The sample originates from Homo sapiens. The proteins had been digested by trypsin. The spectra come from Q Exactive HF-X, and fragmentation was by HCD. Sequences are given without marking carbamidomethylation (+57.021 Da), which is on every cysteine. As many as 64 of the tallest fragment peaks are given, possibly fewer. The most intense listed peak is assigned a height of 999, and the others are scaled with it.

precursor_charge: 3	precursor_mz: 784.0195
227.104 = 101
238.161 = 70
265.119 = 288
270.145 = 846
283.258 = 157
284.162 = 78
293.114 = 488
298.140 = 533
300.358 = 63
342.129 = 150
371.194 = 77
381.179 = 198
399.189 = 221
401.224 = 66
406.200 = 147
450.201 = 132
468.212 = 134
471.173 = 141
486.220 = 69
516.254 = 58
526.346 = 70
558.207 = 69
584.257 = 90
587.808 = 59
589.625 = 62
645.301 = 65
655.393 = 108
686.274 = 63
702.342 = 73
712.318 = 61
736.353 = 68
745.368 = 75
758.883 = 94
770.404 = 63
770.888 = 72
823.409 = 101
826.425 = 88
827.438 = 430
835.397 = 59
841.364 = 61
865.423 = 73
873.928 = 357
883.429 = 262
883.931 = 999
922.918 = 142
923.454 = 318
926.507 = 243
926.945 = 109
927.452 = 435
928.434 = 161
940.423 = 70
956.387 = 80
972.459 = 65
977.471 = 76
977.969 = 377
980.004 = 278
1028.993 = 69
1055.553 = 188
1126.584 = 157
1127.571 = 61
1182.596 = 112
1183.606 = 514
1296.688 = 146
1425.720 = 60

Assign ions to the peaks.
m/z 227.104: int. PE
m/z 283.258: y_2
m/z 298.140: b_3-H3PO4
m/z 342.129: int. PED
m/z 371.194: int. ELGA
m/z 399.189: b_4-H3PO4
m/z 471.173: int. PEDE
m/z 486.220: b_5-H3PO4
m/z 526.346: y_5
m/z 584.257: int. PEDEL
m/z 655.393: y_6
m/z 712.318: b_7-H3PO4
m/z 770.404: y_7
m/z 770.888: y_15²⁺
m/z 827.438: y_8
m/z 835.397: y_16²⁺
m/z 883.931: y_17²⁺
m/z 926.507: y_9
m/z 927.452: y_18²⁺
m/z 956.387: b_9-H3PO4
m/z 977.969: y_19²⁺
m/z 1055.553: y_10
m/z 1126.584: y_11
m/z 1183.606: y_12
m/z 1296.688: y_13
m/z 1425.720: y_14

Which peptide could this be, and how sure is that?
DS[+79.9663]LTSPEDELGAEVGDEAGDK[+4.0251]K[+4.0251]
Est. probability: 98%
Runners-up: -

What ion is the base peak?
The ion y_17²⁺ gives the peak at m/z 883.931; it corresponds to the last 17 residues (PEDELGAEVGDEAGDKK), charge 2+.

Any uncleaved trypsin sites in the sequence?
The peptide contains none.

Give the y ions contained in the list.
y2, y5, y6, y7, y8, y9, y10, y11, y12, y13, y14, y15, y16, y17, y18 and y19.

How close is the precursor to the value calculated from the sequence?
m/z (calc) = 784.0189; error = +0.8 ppm.